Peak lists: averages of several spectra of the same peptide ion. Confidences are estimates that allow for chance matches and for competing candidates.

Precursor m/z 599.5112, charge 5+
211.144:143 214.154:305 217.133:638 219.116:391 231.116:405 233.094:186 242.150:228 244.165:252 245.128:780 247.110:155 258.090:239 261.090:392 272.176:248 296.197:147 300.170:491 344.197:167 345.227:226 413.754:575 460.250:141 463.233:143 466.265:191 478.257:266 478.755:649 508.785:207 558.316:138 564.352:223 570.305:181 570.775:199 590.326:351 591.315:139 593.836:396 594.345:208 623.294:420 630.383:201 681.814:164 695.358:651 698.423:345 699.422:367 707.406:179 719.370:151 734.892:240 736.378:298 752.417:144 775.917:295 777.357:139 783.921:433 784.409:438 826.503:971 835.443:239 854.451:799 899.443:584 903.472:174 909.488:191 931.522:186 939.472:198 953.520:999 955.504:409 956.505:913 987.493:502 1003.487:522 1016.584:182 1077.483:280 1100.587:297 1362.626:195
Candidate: VWDVEGREYLDFAGGIAVLNTGHLHPK
Estimated probability: 90%
Could also be: -
Modified residues: none
Elemental formula: C137H205N37O39
Calculated monoisotopic mass: 2992.5195 Da
Bonds covered: 7 of 26
Protein: 4-aminobutyrate aminotransferase GabT (gabT, P22256)
Protein positions: 35-61
Taxon: Escherichia coli
Order not fixed by the main ion series: V1-D11, F12-A13, G14-I16, N20-H25, P26-K27
Peak annotations: 244.165 y2; 508.785 y9²⁺; 558.316 y10²⁺; 593.836 y11²⁺; 594.345 y11²⁺ M+1; 681.814 b11²⁺; 707.406 y14²⁺; 903.472 y8; 1362.626 b11

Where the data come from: The biological source of the sample is Escherichia coli. Spectra were acquired by HCD fragmentation.